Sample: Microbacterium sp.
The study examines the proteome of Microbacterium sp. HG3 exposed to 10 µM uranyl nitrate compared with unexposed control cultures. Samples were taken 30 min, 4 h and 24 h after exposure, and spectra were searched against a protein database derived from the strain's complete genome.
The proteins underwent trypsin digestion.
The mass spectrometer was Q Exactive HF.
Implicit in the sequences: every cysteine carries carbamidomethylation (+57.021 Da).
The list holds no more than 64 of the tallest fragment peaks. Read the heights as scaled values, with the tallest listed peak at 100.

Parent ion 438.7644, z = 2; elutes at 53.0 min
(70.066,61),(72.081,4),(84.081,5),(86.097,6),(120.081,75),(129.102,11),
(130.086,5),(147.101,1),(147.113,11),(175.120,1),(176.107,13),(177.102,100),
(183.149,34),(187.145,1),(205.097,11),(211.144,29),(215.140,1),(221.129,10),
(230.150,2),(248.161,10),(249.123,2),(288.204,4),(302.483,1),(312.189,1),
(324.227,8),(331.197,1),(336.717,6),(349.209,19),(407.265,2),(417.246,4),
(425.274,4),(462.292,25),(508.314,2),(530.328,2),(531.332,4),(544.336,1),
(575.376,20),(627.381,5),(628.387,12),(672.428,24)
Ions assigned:
147.113,y1 +K
248.161,y2 +T
349.209,y3 +T
462.292,y4 +I
575.376,y5 +L
672.428,y6 +P
336.717,y6++
205.097,b2 +GF
129.102,y1-H2O
130.086,y1-NH3
230.150,y2-H2O
331.197,y3-H2O
177.102,a2
183.149,int. PL-CO
187.145,int. IT-CO
211.144,int. PL
215.140,int. IT
324.227,int. PLI
425.274,int. PLIT
70.066,imm. P
84.081,imm. K-NH3
86.097,imm. L/I
120.081,imm. F
Possible identities:
1. GFPLITTK (confidence 0.99)
Mods: none; Calculated monoisotopic mass: 875.5117 Da; Share of listed intensity explained: 87%; Cleavages seen: 6 of 7; Order taken from the database: G1-F2